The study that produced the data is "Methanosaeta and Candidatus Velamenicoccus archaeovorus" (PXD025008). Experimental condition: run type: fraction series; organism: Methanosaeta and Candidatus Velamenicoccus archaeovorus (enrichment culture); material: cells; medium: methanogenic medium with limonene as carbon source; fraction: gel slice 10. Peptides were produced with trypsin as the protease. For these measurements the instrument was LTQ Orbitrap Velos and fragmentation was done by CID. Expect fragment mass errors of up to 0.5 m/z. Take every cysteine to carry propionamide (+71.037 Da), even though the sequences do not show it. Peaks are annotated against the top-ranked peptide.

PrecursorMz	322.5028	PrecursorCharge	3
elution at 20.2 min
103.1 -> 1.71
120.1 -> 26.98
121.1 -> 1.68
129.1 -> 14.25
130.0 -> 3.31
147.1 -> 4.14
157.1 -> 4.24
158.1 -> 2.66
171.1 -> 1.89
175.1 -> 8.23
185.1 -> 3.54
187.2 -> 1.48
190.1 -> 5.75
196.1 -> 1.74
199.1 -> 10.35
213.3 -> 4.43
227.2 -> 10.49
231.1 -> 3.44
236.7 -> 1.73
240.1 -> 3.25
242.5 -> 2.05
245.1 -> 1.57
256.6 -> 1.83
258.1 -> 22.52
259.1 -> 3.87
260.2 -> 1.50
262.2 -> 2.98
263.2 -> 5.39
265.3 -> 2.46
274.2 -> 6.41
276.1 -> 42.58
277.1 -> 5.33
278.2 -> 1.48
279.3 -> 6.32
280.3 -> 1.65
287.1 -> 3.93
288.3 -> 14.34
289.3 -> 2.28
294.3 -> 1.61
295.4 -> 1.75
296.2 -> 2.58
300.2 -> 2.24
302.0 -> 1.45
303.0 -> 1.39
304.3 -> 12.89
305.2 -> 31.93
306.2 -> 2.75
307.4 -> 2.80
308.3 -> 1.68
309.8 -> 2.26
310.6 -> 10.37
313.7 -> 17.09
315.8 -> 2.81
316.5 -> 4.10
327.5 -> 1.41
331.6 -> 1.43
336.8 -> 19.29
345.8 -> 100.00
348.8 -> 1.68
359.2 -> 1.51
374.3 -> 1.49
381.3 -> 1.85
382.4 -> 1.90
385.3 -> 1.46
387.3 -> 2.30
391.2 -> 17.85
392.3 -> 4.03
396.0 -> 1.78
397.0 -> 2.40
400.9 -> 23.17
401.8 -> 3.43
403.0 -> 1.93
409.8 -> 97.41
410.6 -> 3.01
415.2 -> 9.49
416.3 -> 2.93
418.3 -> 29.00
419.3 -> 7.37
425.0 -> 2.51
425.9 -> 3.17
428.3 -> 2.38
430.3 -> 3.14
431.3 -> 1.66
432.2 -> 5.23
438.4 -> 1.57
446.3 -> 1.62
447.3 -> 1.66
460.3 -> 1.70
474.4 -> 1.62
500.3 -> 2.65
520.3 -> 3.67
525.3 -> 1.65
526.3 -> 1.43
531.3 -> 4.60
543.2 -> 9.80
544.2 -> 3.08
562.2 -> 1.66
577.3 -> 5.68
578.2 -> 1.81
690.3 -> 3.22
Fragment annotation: 147.1 is y(1) +K, 391.2 is y(3) +DE, 520.3 is y(4) +E, 577.3 is y(5) +G, 409.8 is y(7)^2+ +KL, 288.3 is b(5)^2+, 129.1 is y(1)-H2O, 258.1 is b(2)-H2O or y(2)-H2O, 276.1 is y(2) or b(2), 336.8 is b(6)-H2O^2+ or y(6)-H2O^2+, 345.8 is y(6)^2+ or b(6)^2+, 120.1 is immonium F, 392.3 is y(3) isotope, 578.2 is y(5) isotope
Sequence: FKLGEDEK, near certain
Modifications: none
Elemental formula: C43H68N10O15
Share of listed intensity explained: 50%
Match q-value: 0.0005
Residues the ladder does not order: K2-L3, D6-E7